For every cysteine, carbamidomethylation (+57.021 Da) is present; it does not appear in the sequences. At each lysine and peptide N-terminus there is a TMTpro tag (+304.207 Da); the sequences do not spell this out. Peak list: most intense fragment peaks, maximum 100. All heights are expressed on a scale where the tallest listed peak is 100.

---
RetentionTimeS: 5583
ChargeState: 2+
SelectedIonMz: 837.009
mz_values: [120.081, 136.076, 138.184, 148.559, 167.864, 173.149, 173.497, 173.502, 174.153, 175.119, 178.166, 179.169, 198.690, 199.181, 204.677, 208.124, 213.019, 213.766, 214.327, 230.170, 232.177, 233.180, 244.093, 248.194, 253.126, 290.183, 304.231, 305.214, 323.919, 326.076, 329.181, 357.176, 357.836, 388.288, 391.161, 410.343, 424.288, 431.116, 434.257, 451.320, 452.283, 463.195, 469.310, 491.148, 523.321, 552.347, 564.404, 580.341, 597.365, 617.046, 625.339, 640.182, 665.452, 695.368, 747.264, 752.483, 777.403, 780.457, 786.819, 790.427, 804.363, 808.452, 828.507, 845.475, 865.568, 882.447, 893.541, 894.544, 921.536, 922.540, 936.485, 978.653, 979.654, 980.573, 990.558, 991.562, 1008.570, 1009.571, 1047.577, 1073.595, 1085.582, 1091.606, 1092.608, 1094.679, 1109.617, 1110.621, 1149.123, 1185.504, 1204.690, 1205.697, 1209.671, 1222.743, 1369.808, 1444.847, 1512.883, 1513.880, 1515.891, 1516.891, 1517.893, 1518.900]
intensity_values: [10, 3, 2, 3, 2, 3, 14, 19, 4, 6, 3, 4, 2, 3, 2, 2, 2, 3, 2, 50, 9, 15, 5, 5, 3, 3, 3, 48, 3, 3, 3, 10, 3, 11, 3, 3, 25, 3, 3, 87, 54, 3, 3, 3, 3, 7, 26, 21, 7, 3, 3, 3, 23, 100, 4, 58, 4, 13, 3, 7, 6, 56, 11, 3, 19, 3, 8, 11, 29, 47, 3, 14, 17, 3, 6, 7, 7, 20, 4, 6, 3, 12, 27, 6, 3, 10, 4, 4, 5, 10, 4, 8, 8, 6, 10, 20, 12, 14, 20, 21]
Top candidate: FQDLISTIK, probability 99%
Modified residues: only the fixed ones | Molecular formula: C65[13C]14H131N13[15N]4O21 | Matched intensity: 54% | Bond coverage: 8 of 8 | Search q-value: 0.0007 | Protein's organism: Rattus norvegicus
Labelled peaks: immonium F = 120.081; int. QD = 244.093; intact tag = 305.214; int. QDL = 357.176; a1+ = 424.288; y1+ = 451.320; b1+ = 452.283; a2+ = 552.347; y2+ = 564.404; b2+ = 580.341; y3+ = 665.452; b3+ = 695.368; y4+ = 752.483; a4+ = 780.457; b4+ = 808.452; y5+ = 865.568; a5+ = 893.541; b5+ = 921.536; y6+ = 978.653; y6+ 13C = 979.654; a6+ = 980.573; b6-H2O+ = 990.558; b6+ = 1008.570; b7-H2O+ = 1091.606; b7+ = 1109.617; b8-H2O+ = 1204.690

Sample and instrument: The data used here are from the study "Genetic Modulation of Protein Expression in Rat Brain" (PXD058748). Organism: Rattus norvegicus. Experimental condition: material: whole brain. The digestion used trypsin. Fragmentation by HCD; spectra measured on Orbitrap Fusion.